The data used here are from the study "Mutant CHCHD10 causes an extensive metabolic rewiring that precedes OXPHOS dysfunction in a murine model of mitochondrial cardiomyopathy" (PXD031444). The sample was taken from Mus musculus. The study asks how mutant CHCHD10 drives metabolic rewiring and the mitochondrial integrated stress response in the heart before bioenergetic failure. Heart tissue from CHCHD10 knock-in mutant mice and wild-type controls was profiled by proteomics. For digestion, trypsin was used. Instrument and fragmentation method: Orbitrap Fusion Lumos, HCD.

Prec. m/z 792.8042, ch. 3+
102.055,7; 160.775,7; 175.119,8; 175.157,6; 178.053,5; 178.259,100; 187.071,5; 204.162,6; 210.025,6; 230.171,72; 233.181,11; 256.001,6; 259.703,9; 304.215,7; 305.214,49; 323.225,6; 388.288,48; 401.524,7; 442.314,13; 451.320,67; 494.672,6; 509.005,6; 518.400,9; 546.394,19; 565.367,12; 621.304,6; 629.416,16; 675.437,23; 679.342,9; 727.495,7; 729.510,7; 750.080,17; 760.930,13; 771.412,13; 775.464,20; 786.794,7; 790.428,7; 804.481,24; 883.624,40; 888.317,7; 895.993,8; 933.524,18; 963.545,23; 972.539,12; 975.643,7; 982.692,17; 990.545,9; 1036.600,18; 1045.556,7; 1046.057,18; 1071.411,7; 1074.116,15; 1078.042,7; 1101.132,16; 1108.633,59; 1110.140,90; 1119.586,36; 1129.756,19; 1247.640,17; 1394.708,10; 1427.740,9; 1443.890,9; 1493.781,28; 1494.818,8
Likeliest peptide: K(tmtpro)LEEEGEQFVK(tmtpro)K(tmtpro) [0.98]
Theoretical neutral mass: 2375.3882 Da
Error: +1.1 ppm
Matched intensity: 39%
Bonds covered: 10 of 11
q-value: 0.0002
Source protein: Sterol carrier protein 2 (Scp2, P32020)
Location: 443-454
Species: Mus musculus
Precursor neutral mass: 2375.391 Da
Explained peaks:
m/z 451.320: y1+
m/z 883.624: y2+
m/z 442.314: y2++
m/z 982.692: y3+
m/z 1129.756: y4+
m/z 629.416: y5++
m/z 1443.890: y7+
m/z 546.394: b2+
m/z 675.437: b3+
m/z 804.481: b4+
m/z 933.524: b5+
m/z 990.545: b6+
m/z 1119.586: b7+
m/z 1247.640: b8+
m/z 1394.708: b9+
m/z 1493.781: b10+
m/z 963.545: b11++
m/z 518.400: a2+
m/z 786.794: precursor-H2O+++
m/z 102.055: Imm-E
m/z 305.214: cleaved tag